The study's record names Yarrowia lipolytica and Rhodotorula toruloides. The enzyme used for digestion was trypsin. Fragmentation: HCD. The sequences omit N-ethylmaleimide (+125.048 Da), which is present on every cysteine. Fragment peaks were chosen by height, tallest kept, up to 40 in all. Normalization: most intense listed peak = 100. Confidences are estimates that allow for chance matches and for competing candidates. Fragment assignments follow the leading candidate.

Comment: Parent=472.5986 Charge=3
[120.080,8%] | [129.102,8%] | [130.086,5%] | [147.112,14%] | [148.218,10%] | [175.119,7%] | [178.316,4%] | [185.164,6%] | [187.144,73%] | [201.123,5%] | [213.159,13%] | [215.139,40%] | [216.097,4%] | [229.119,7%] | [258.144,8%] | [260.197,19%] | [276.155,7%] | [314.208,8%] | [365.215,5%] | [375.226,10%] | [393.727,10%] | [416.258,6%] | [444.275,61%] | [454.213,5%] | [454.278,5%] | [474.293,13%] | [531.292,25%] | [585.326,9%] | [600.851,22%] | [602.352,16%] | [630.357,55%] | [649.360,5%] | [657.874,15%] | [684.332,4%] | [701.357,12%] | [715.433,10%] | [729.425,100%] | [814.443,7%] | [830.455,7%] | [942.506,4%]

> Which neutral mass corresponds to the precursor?
1414.774 Da, the result of (m/z minus 1.00728) times 3.

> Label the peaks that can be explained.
{"y_1": 147.11, "y_2": 276.16, "y_3": 375.23, "y_4": 474.29, "y_5": 602.35, "y_6": 715.43, "y_10++": 600.85, "y_11++": 657.87, "b_2": 216.10, "b_6": 701.36, "b_7": 814.44, "b_8": 942.51, "y_1-H2O": 129.10, "y_1-NH3": 130.09, "y_2-H2O": 258.14, "y_5-NH3": 585.33, "y_11-NH3++": 649.36, "b_6-NH3": 684.33}

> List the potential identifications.
TNLRDTLQVVEK
Confidence in the match: 99%

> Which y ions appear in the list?
y1, y2, y3, y4, y5, y6, y10 and y11.

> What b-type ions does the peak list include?
b2, b6, b7 and b8.

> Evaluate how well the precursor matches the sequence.
-2.8 ppm, based on a calculated m/z of 472.5999.

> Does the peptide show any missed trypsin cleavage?
1; cleavage was missed after R4.